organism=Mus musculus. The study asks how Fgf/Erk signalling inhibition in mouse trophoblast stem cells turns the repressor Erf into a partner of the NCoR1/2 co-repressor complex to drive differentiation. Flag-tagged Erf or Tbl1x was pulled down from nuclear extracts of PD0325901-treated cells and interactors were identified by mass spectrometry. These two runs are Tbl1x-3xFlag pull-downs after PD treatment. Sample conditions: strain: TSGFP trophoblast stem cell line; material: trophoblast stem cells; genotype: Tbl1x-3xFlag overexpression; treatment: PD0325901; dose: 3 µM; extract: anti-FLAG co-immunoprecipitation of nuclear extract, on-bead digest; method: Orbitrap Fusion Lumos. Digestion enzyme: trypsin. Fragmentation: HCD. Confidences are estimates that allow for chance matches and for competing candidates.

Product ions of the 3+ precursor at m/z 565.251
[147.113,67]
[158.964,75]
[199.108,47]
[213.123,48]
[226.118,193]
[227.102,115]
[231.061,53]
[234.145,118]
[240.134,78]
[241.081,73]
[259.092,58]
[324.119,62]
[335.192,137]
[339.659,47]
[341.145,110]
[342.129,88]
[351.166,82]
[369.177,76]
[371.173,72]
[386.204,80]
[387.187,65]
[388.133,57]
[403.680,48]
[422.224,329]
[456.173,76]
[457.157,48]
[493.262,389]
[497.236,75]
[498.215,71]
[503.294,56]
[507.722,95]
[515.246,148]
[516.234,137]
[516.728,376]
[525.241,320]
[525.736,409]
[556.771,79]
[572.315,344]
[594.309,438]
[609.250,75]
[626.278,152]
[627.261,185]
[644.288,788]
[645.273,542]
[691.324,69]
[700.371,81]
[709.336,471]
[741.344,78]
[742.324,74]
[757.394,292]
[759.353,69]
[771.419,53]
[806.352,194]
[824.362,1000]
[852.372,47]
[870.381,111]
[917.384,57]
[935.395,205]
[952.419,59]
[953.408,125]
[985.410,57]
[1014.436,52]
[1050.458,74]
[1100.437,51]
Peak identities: 147.113 -> y_1, 199.108 -> internal-EP-CO, 227.102 -> internal-EP, 231.061 -> internal-DD, 234.145 -> y_2, 240.134 -> b_2-NH3, 241.081 -> internal-EE-H2O, 259.092 -> internal-EE, 335.192 -> y_3, 342.129 -> internal-PQ[Deamidated]D, 369.177 -> b_3-NH3, 371.173 -> b_6²⁺, 386.204 -> b_3, 388.133 -> internal-EEE, 403.680 -> y_8-H2O²⁺, 422.224 -> y_4, 457.157 -> internal-PQ[Deamidated]DD, 493.262 -> y_5, 497.236 -> b_4-H2O, 498.215 -> b_4-NH3, 515.246 -> b_4, 516.728 -> y_10-H2O²⁺, 525.736 -> y_10²⁺, 594.309 -> y_6, 626.278 -> b_5-H2O, 627.261 -> b_5-NH3, 644.288 -> b_5, 691.324 -> y_7-H2O, 709.336 -> y_7, 741.344 -> b_6, 806.352 -> y_8-H2O, 824.362 -> y_8, 852.372 -> b_7-H2O, 870.381 -> b_7, 935.395 -> y_9-H2O, 953.408 -> y_9, 985.410 -> b_8, 1050.458 -> y_10, 1100.437 -> b_9
Rank 1: KQEEEPQ[Deamidated]DDTASTSK, 98%
Intensity explained: 69%; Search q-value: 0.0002; Protein match: Nucleolar RNA helicase 2 (Ddx21, Q9JIK5); Measured neutral mass: 1692.731 Da